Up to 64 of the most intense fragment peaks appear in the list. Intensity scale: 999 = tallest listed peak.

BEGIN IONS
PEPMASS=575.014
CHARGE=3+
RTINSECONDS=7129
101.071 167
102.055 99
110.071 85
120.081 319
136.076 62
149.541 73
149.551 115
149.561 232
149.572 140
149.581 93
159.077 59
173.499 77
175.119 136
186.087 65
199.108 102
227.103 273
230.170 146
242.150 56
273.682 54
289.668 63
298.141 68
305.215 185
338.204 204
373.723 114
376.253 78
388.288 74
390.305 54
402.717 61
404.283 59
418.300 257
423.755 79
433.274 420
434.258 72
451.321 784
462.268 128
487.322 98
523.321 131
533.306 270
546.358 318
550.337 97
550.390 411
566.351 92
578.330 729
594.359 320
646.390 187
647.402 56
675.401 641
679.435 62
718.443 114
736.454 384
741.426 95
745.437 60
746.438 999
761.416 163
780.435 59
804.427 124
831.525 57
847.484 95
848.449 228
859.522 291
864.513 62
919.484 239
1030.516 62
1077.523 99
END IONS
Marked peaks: 451.321 [y1 +K[+304.2071]]; 550.390 [y2 +V]; 679.435 [y3 +E]; 736.454 [y4 +G]; 864.513 [y5 +Q]; 433.274 [b1 +[+304.2071]-Q]; 546.358 [b2 +I]; 675.401 [b3 +E]; 746.438 [b4 +A]; 859.522 [b5 +L]; 718.443 [y4-H2O]; 847.484 [y5-NH3]; 423.755 [y5-H2O++]; 647.402 [a3]; 831.525 [a5]; 186.087 [internal-QG]; 242.150 [internal-LQ]; 101.071 [immonium Q]; 102.055 [immonium E]; 305.215 [tag ion]
Plausible peptides:
1. [+304.2071]-QIEALQGEVK[+304.2071] [near certain, 99%]
Modifications: a TMTpro tag on the N-terminus and a TMTpro tag on K10
Elemental formula: C64[13C]14H133N15[15N]4O23
Calculated monoisotopic mass: 1722.0173 Da
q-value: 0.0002
Source protein: Early endosome antigen 1 (Eea1, Q8BL66)
Protein's organism: Mus musculus
Neutral mass: 1722.020 Da

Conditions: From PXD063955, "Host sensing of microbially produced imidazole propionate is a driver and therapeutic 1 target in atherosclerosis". The sample originates from Mus musculus. Protein digestion was performed with trypsin. Acquired on Orbitrap Fusion with HCD.